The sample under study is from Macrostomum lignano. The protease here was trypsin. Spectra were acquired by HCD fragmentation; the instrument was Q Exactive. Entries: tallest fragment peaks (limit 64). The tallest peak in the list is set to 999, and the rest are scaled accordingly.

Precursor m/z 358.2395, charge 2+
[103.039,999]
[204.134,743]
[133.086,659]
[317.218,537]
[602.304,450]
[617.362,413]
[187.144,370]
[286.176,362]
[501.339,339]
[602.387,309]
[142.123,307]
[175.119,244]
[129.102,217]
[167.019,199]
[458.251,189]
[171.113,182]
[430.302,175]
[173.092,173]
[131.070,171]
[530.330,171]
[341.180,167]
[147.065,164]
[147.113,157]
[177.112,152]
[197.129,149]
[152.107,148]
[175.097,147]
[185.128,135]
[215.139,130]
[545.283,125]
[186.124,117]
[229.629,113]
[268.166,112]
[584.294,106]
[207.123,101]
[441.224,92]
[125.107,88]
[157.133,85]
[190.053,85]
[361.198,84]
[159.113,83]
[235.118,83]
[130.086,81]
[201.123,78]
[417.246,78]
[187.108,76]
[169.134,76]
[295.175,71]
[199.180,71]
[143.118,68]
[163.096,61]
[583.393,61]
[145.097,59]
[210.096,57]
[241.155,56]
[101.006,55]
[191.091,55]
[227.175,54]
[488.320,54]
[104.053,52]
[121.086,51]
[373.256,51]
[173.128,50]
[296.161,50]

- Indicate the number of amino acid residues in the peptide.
  7 residues.

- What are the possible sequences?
  LTALIGK - 99%

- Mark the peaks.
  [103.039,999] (?)
[204.134,743] (y2)
[133.086,659] (?)
[317.218,537] (y3)
[602.304,450] (?)
[617.362,413] (?)
[187.144,370] (a2)
[286.176,362] (b3)
[501.339,339] (y5)
[602.387,309] (y6)
[142.123,307] (?)
[175.119,244] (?)
[129.102,217] (y1-H2O)
[167.019,199] (?)
[458.251,189] (?)
[171.113,182] (?)
[430.302,175] (y4)
[173.092,173] (?)
[131.070,171] (?)
[530.330,171] (?)
[341.180,167] (?)
[147.065,164] (?)
[147.113,157] (y1)
[177.112,152] (?)
[197.129,149] (b2-H2O)
[152.107,148] (?)
[175.097,147] (?)
[185.128,135] (?)
[215.139,130] (b2)
[545.283,125] (?)
[186.124,117] (y2-H2O)
[229.629,113] (?)
[268.166,112] (b3-H2O)
[584.294,106] (?)
[207.123,101] (?)
[441.224,92] (?)
[125.107,88] (?)
[157.133,85] (?)
[190.053,85] (?)
[361.198,84] (?)
[159.113,83] (?)
[235.118,83] (?)
[130.086,81] (y1-NH3)
[201.123,78] (?)
[417.246,78] (?)
[187.108,76] (y2-NH3)
[169.134,76] (?)
[295.175,71] (?)
[199.180,71] (?)
[143.118,68] (?)
[163.096,61] (?)
[583.393,61] (?)
[145.097,59] (?)
[210.096,57] (?)
[241.155,56] (?)
[101.006,55] (?)
[191.091,55] (?)
[227.175,54] (?)
[488.320,54] (?)
[104.053,52] (?)
[121.086,51] (?)
[373.256,51] (?)
[173.128,50] (?)
[296.161,50] (?)

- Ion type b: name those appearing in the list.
  b2 and b3.

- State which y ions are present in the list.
  y1, y2, y3, y4, y5 and y6.

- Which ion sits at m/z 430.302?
  Peak at m/z 430.302, assigned y4: the last 4 residues (LIGK), charge 1+.

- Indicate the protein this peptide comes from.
  Reticulocalbin-3 (A0A1I8IIN6), residues 133 to 139; it is shared, with other genes numbering 3.